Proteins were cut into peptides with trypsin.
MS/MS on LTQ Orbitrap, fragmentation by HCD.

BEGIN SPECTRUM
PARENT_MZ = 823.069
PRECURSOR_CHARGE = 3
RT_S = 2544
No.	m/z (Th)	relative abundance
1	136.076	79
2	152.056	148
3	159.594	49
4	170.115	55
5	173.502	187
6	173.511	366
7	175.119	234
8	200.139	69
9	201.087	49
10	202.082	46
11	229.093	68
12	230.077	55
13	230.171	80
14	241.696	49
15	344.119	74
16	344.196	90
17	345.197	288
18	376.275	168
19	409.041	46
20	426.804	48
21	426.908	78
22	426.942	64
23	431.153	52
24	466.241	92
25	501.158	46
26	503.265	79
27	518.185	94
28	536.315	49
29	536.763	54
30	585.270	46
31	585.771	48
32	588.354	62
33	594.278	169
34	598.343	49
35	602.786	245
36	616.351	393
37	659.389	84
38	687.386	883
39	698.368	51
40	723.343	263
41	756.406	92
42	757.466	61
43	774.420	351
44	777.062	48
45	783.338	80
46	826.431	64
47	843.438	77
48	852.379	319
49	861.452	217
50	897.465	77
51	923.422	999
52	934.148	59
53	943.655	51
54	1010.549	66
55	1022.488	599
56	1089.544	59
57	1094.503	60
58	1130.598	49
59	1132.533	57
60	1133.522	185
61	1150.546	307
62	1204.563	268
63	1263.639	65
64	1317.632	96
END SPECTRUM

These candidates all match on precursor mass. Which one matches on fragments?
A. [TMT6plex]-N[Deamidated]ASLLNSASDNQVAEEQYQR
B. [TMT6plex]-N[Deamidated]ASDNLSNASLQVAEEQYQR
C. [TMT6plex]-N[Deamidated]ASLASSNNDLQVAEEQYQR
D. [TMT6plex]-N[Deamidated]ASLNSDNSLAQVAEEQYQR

Choice C, [TMT6plex]-N[Deamidated]ASLASSNNDLQVAEEQYQR. The counts of b and y ions that match are 11 for A, 12 for B, 17 for C and 12 for D.

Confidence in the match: 0.99
Peak annotations: 136.076 [Y immonium], 175.119 [y1], 201.087 [internal AE], 202.082 [internal SN], 229.093 [internal NN], 230.077 [internal ND], 230.171 [intact tag], 344.119 [internal NND], 345.197 [b1], 431.153 [internal SNND], 466.241 [y3], 503.265 [b3], 588.354 [a4], 598.343 [b4-H2O], 616.351 [b4], 659.389 [a5], 687.386 [b5], 723.343 [y5], 756.406 [b6-H2O], 774.420 [b6], 843.438 [b7-H2O], 852.379 [y6], 861.452 [b7], 923.422 [y7], 1022.488 [y8], 1089.544 [b9], 1132.533 [y9-H2O], 1133.522 [y9-NH3], 1150.546 [y9], 1204.563 [b10], 1263.639 [y10], 1317.632 [b11]